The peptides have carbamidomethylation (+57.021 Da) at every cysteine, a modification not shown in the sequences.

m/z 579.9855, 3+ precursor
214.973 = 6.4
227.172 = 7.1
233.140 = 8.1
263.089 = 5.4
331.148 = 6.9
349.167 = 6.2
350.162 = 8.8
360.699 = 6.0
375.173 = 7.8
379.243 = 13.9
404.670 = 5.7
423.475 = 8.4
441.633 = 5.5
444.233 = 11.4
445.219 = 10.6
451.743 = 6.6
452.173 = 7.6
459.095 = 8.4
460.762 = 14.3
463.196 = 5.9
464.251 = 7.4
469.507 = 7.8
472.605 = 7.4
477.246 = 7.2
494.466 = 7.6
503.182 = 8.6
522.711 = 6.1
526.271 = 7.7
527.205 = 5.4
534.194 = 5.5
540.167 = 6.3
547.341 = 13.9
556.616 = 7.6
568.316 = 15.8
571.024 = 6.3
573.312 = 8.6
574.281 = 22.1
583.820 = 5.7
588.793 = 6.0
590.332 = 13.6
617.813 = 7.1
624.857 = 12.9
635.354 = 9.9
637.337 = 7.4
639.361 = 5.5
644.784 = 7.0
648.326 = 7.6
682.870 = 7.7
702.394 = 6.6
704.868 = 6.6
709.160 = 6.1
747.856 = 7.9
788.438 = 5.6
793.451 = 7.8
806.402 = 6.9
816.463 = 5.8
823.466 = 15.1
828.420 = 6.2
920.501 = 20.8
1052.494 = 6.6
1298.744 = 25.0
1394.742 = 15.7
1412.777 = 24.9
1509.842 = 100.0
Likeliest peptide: DLPNHLKPFESILSK
Confidence in the match: good
Close rivals: none close
Mods: none
Bond coverage: 6 of 14
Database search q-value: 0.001
Order taken from the database: D1-L2, H5-K7, F9-E10, S11-K15
Fragment annotation:
* 547.341 = y5
* 823.466 = y7
* 920.501 = y8
* 460.762 = y8++
* 1298.744 = y11
* 1412.777 = y12
* 1509.842 = y13
* 379.243 = int(HLK)

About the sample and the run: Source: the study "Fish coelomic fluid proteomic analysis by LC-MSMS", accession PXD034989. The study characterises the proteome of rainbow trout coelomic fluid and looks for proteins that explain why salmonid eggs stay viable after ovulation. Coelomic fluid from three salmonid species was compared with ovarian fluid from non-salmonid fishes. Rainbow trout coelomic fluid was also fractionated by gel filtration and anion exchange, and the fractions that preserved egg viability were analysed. Digested with trypsin. The experiment used timsTOF Pro as its mass spectrometer.